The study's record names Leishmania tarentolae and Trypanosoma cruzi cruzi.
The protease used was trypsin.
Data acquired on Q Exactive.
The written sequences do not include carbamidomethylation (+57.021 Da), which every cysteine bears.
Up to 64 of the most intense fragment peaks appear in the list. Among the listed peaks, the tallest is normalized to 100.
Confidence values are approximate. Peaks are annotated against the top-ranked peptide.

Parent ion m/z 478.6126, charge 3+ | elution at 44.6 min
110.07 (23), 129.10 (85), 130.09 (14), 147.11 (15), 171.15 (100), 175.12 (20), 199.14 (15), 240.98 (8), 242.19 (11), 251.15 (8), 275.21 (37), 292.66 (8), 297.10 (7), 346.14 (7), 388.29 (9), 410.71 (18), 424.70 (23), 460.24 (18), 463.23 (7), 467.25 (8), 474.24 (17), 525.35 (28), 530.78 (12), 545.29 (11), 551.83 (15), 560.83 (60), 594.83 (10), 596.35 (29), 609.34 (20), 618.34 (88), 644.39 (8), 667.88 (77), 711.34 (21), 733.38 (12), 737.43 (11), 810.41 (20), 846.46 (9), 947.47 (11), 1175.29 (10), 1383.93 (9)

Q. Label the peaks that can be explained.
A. a(2) at 171.15 | y(10) 2+ at 618.34 | y(1)-H2O at 129.10 | y(11) 2+ at 667.88 | y(9) 2+ at 560.83 | y(2) at 275.21 | y(4) at 525.35 | Imm-H at 110.07 | y(10)-H2O 2+ at 609.34 | b(2) at 199.14 | y(1) at 147.11 | y(9)-H2O 2+ at 551.83 | y(1)-NH3 at 130.09 | y(6) at 737.43 | internal-LK at 242.19 | y(3) at 388.29 | b(5) 2+ at 292.66 | internal-HL at 251.15

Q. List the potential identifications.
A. VVDNRLPDHLKK - firm

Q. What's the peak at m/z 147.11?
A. The m/z 147.11 peak is y(1), meaning the last residue (K), charge 1+.

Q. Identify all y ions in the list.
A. y1, y2, y3, y4, y6, y9, y10 and y11.